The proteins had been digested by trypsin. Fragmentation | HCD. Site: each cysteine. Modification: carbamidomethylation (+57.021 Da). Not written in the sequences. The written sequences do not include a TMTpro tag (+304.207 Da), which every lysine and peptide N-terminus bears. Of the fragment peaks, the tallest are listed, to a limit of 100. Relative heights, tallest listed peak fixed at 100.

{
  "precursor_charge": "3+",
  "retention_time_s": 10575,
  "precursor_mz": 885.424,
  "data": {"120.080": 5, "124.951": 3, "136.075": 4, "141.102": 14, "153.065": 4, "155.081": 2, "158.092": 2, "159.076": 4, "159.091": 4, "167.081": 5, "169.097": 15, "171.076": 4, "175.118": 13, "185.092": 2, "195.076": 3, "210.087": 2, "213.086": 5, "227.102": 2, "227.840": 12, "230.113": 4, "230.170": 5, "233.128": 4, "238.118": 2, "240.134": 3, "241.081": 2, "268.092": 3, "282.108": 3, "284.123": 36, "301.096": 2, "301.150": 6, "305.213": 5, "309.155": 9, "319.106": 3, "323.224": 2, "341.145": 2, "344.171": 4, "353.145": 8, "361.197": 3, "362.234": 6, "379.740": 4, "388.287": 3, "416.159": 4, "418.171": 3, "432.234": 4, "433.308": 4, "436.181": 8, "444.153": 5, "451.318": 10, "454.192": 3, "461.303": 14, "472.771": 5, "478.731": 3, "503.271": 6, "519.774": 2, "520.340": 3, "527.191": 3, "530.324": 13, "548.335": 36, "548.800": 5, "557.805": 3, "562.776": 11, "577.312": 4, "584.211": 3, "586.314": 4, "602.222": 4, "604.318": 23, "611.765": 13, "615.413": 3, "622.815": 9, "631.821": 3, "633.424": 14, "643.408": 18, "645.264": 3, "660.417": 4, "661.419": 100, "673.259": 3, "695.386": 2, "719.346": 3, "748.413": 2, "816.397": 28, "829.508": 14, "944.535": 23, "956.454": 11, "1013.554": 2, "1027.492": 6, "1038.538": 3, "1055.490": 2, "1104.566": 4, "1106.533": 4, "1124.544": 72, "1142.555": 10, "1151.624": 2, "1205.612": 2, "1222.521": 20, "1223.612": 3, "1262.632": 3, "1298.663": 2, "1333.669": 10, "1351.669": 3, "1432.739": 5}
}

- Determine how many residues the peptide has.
  A total of 23 residues.

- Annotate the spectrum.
  175.118 [y1 +R]; 361.197 [y2 +W]; 432.234 [y3 +A]; 503.271 [y4 +A]; 604.318 [y5 +T]; 719.346 [y6 +D]; 816.397 [y7 +P]; 1222.521 [y11]; 611.765 [y11++]; 362.234 [b1 +G]; 461.303 [b2 +V]; 548.335 [b3 +S]; 661.419 [b4 +L]; 829.508 [b6 +PA]; 944.535 [b7 +D]; 1104.566 [b8 +C]; 1205.612 [b9 +T]; 1262.632 [b10 +G]; 1333.669 [b11 +A]; 1432.739 [b12 +V]; 158.092 [y1-NH3]; 344.171 [y2-NH3]; 586.314 [y5-H2O]; 956.454 [y9-H3PO4]; 478.731 [y9-H3PO4++]; 1027.492 [y10-H3PO4]; 1124.544 [y11-H3PO4]; 562.776 [y11-H3PO4++]; 1223.612 [y12-H3PO4]; 1351.669 [y14-H3PO4]; 530.324 [b3-H2O]; 643.408 [b4-H2O]; 433.308 [a2]; 520.340 [a3]; 633.424 [a4]; 141.102 [int(PA-CO)]; 159.076 [int(TG)]; 169.097 [int(PA)]; 185.092 [int(PD-CO)]; 213.086 [int(PD)]; 230.113 [int(TGA)]; 240.134 [int(PAA)]; 284.123 [int(PAD)]; 301.096 [int(CTG-H2O)]; 319.106 [int(CTG)]; 444.153 [int(PADC)]; 602.222 [int(PADCTG)]; 159.091 [imm(W)]; 305.213 [intact tag]

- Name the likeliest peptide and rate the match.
  GVSLPADCTGAVPAAS[Phospho]PDTAAWR
Est. probability: 99%

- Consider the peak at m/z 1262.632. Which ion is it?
  m/z: 1262.632 | Ion: b10 | Description: the first 10 residues (GVSLPADCTG), charge 1+

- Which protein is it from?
  Ran-binding protein 3 (RANBP3, Q9H6Z4), residues 196 to 218.